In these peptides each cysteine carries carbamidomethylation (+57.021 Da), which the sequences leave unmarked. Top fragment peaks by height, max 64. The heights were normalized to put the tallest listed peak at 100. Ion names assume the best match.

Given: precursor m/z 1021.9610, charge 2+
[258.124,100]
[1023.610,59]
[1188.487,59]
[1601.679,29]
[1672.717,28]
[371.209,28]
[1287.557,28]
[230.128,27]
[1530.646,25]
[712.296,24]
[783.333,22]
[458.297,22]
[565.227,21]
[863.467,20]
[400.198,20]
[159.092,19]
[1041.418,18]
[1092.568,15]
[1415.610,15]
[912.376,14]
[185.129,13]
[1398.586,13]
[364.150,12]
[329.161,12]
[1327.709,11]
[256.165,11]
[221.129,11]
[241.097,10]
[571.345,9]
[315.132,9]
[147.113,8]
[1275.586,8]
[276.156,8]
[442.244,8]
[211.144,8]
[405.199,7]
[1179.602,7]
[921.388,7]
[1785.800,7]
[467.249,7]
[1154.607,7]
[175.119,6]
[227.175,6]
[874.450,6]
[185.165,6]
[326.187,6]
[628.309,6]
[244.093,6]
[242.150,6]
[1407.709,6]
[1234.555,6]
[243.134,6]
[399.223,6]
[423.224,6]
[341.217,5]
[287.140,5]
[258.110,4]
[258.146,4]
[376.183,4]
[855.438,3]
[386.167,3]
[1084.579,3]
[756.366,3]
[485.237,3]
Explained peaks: 147.113 y(1), 276.156 y(2), 405.199 y(3), 565.227 y(4), 712.296 y(5), 783.333 y(6), 912.376 y(7), 1041.418 y(8), 1188.487 y(9), 1287.557 y(10), 1415.610 y(11), 1530.646 y(12), 1601.679 y(13), 1672.717 y(14), 1785.800 y(15), 258.124 b(2), 371.209 b(3), 442.244 b(4), 628.309 b(6), 756.366 b(7), 855.438 b(8), 258.146 y(2)-H2O, 1398.586 y(11)-NH3, 230.128 a(2), 185.129 internal-AI, 244.093 internal-DQ, 256.165 internal-AIA, 258.110 internal-AAD, 315.132 internal-ADQ, 386.167 internal-AADQ, 159.092 Imm-W
Top hit: WAIAADQVFEEAFCEEK
Certainty: 99%
PTMs: only the fixed ones
Chemical formula: C92H131N21O30S
Matched intensity: 63%
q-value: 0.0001
Measured neutral mass: 2041.907 Da
Order not shown by the fragments: W1-A2

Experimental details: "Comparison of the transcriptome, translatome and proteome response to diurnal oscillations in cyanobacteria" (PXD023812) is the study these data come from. Sample source (organism): Synechocystis sp. PCC 6803 substr. GT-I. Experimental condition: strain: PCC 6803 substrain GT-I; material: cells; medium: BG-11; setting: turbidostat photobioreactor, artificial day-night light regime, 7% CO2. Digestion of the proteins employed trypsin. MS/MS on Q Exactive HF, fragmentation by HCD.